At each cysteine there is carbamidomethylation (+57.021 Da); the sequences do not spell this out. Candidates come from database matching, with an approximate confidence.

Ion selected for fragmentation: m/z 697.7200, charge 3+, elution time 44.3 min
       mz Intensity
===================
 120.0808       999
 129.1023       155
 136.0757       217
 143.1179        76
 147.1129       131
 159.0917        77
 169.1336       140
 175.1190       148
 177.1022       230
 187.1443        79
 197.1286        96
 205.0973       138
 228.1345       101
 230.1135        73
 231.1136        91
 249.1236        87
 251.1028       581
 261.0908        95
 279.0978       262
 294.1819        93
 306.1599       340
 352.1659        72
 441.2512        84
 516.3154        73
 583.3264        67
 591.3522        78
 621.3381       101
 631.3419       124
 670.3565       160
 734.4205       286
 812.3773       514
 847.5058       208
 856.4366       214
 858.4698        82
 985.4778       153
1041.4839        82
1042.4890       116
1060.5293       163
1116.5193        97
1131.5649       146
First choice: AHILEGLIIASDNIDEVIR
ID confidence: high
Modifications: none | Error: +0.5 ppm | Share of listed intensity explained: 19% | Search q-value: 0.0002 | Residues whose order the peaks leave open: A1-G6, S11-D12, N13-I14, E16-I18
Fragment assignments:
- y1+, 175.1190
- y4+, 516.3154
- b6+, 621.3381
- y5+, 631.3419
- b7+, 734.4205
- b8+, 847.5058
- y7+, 858.4698
- y9+, 1060.5293
- y10+, 1131.5649

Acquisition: The proteins were cleaved with trypsin. Instrument and fragmentation method: Q Exactive HF, HCD.